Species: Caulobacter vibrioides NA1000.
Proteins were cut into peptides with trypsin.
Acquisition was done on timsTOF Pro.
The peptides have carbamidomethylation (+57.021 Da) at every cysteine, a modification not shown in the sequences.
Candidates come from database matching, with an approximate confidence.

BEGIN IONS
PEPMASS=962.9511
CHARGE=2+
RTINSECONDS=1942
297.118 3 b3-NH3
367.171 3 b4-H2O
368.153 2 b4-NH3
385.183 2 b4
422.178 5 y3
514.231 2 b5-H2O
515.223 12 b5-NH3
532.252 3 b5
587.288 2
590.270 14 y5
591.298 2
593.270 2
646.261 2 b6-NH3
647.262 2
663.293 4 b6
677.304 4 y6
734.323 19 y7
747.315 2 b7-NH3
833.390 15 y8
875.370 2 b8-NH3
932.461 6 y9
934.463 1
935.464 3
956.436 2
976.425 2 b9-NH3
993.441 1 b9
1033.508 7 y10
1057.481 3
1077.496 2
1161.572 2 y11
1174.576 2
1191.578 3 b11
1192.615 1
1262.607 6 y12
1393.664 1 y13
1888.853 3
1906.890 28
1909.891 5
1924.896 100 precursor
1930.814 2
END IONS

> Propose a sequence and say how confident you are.
QQGAFMTQTVVGSPASCR
Match probability: 0.99

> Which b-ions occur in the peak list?
b4, b5, b6, b9 and b11.

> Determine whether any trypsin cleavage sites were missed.
No missed cleavages.

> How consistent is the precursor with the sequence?
Since the calculated m/z is 962.9538, the error works out to -2.8 ppm.